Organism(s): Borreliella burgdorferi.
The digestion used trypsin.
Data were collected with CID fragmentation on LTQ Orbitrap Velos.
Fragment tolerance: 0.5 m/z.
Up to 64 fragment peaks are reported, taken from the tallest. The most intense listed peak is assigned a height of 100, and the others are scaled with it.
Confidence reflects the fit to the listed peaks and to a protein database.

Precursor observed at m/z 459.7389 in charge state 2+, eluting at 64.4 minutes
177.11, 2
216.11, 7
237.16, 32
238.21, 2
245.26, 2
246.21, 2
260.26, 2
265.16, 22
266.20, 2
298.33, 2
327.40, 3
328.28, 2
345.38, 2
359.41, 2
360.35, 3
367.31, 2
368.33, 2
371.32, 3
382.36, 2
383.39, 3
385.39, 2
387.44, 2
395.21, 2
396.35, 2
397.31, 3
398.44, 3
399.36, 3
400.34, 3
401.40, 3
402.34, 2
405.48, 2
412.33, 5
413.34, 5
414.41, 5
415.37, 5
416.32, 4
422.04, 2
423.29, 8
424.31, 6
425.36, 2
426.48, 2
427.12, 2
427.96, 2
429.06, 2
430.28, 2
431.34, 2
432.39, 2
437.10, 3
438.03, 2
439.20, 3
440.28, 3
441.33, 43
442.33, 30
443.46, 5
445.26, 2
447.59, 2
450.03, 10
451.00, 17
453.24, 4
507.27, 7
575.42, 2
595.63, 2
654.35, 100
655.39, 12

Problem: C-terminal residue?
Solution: Lysine, symbol K.

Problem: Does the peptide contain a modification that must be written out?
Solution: Nope.

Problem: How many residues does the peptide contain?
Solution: 7 residues long.

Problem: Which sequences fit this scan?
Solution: TYFFNVK (prob. 0.85)

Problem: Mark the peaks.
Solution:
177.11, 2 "n/a"
216.11, 7 "n/a"
237.16, 32 "a2"
238.21, 2 "n/a"
245.26, 2 "n/a"
246.21, 2 "n/a"
260.26, 2 "n/a"
265.16, 22 "b2"
266.20, 2 "n/a"
298.33, 2 "n/a"
327.40, 3 "n/a"
328.28, 2 "n/a"
345.38, 2 "n/a"
359.41, 2 "n/a"
360.35, 3 "y3"
367.31, 2 "n/a"
368.33, 2 "n/a"
371.32, 3 "n/a"
382.36, 2 "n/a"
383.39, 3 "n/a"
385.39, 2 "n/a"
387.44, 2 "n/a"
395.21, 2 "n/a"
396.35, 2 "n/a"
397.31, 3 "n/a"
398.44, 3 "n/a"
399.36, 3 "n/a"
400.34, 3 "n/a"
401.40, 3 "n/a"
402.34, 2 "n/a"
405.48, 2 "n/a"
412.33, 5 "b3"
413.34, 5 "n/a"
414.41, 5 "n/a"
415.37, 5 "n/a"
416.32, 4 "n/a"
422.04, 2 "n/a"
423.29, 8 "n/a"
424.31, 6 "n/a"
425.36, 2 "n/a"
426.48, 2 "n/a"
427.12, 2 "n/a"
427.96, 2 "n/a"
429.06, 2 "n/a"
430.28, 2 "n/a"
431.34, 2 "n/a"
432.39, 2 "n/a"
437.10, 3 "n/a"
438.03, 2 "n/a"
439.20, 3 "n/a"
440.28, 3 "n/a"
441.33, 43 "n/a"
442.33, 30 "n/a"
443.46, 5 "n/a"
445.26, 2 "n/a"
447.59, 2 "n/a"
450.03, 10 "n/a"
451.00, 17 "precursor-H2O^2+"
453.24, 4 "n/a"
507.27, 7 "y4"
575.42, 2 "n/a"
595.63, 2 "n/a"
654.35, 100 "y5"
655.39, 12 "n/a"